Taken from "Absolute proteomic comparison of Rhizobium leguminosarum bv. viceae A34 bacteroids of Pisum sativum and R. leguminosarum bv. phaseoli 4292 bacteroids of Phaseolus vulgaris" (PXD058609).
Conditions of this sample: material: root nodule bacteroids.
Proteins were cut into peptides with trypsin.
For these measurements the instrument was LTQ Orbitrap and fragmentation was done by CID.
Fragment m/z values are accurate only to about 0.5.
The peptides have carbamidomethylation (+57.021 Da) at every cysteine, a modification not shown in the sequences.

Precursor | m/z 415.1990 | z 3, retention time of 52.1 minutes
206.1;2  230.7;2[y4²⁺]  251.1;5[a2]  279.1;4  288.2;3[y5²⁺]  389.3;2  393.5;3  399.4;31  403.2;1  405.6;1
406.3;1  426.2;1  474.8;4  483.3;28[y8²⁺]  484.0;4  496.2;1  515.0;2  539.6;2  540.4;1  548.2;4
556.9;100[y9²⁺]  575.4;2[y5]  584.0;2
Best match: MFNFEDANKK
Match confidence: near certain
Elemental formula: C55H82N14O17S
Monoisotopic mass: 1242.5703 Da
Intensity explained: 68%
Backbone bonds with an ion: 4 of 9
Measured neutral mass: 1242.575 Da